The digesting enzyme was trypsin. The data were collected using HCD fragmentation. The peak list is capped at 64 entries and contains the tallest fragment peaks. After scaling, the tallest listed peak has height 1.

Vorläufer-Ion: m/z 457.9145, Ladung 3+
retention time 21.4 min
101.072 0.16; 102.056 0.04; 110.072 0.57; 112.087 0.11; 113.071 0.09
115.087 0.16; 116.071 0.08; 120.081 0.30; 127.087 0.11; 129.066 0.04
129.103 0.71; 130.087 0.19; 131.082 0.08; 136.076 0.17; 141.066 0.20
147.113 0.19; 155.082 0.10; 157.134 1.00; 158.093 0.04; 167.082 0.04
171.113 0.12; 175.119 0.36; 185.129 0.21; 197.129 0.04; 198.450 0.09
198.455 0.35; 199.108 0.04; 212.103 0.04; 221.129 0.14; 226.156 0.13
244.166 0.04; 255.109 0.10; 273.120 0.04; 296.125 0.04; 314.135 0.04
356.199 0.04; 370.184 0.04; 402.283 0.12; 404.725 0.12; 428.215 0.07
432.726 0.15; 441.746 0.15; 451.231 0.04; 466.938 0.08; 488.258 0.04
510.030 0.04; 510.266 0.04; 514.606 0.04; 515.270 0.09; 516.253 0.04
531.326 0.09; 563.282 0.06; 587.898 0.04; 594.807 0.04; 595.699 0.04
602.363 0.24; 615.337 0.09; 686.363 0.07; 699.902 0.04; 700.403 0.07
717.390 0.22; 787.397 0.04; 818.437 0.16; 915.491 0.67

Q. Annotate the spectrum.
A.
Imm-E 102.056
Imm-R-NH3 112.087
y1-H2O 129.103
y1-NH3 130.087
y1 147.113
a2 157.134
b2 185.129
int GTN-H2O 255.109
int GTN 273.120
int PTN[+0.9840]-H2O 296.125
int PTN[+0.9840] 314.135
y3 402.283
y9++ 515.270
y4 531.326
y5 602.363
parent++ 686.363
y6 717.390
y7 818.437
y8 915.491

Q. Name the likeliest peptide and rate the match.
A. ALGTNPTN[+0.9840]AEVRK
How sure: confident, 99%

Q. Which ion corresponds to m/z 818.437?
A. m/z 818.437 is assigned as y7, that is, the last 7 residues (TNAEVRK), charge 1+.

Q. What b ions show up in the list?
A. b2.